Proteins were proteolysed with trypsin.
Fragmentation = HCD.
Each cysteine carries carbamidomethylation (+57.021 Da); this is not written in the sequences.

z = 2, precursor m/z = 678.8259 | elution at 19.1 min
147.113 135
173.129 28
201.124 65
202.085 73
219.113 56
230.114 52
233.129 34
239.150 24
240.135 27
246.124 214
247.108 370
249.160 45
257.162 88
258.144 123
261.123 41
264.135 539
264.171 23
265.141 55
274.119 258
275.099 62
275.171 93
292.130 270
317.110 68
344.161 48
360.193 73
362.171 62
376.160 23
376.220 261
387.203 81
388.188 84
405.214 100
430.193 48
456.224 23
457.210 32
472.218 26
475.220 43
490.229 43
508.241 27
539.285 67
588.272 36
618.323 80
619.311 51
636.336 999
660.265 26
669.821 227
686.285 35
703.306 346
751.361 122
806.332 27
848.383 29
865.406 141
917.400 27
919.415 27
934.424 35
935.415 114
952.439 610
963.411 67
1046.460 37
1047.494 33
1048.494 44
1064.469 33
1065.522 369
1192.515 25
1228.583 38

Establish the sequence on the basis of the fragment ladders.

With a charge of 2+, the precursor at m/z 678.8259 amounts to 1355.637 Da as a neutral molecule.

For the y series, read from the C-terminus and start from water plus a proton (19.018):
y1 147.113: +128.095 = K
y2 275.171: +128.058 = Q
y3 376.220: +101.049 = T
y4 539.285: +163.065 = Y
y5 636.336: +97.051 = P
y6 751.361: +115.025 = D
y7 865.406: +114.045 = N
y8 952.439: +87.033 = S
y9 1065.522: +113.083 = L/I
y10 1228.583: +163.061 = Y
Whole peptide (MH+) minus the last y ion: 128.06 = Q

Reading from the N-terminal end, the b series starts at a proton (1.007):
b2 292.130: +291.123 = a mass that would fit Q + Y
b3 405.214: +113.084 = L/I

Match: QYISNDPYTQK, calculated mass 1355.636 Da. Telling L from I takes more than these masses.

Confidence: 0.99
Ion assignments: y5 at 636.336, y8 at 952.439, a2 at 264.135, y9 at 1065.522, b6-H2O at 703.306, b2 at 292.130, y3 at 376.220, b2-H2O at 274.119, prec-H2O(2+) at 669.821, y7 at 865.406, y1 at 147.113, y2-NH3 at 258.144, y6 at 751.361, y8-NH3 at 935.415, b3 at 405.214, y2 at 275.171, y2-H2O at 257.162, b3-NH3 at 388.188, b3-H2O at 387.203, y5-H2O at 618.323, internal SND at 317.110, y4 at 539.285, internal IS at 201.124, internal PYT at 362.171, b2-NH3 at 275.099, internal TQ at 230.114, y5-NH3 at 619.311, internal PYT-H2O at 344.161, internal ISND at 430.193, y9-NH3 at 1048.494, internal PYTQ at 490.229, b4-NH3 at 475.220, internal PY at 261.123, y10 at 1228.583, y8-H2O at 934.424, internal PY-CO at 233.129, b9-H2O at 1064.469, y7-NH3 at 848.383, internal IS-CO at 173.129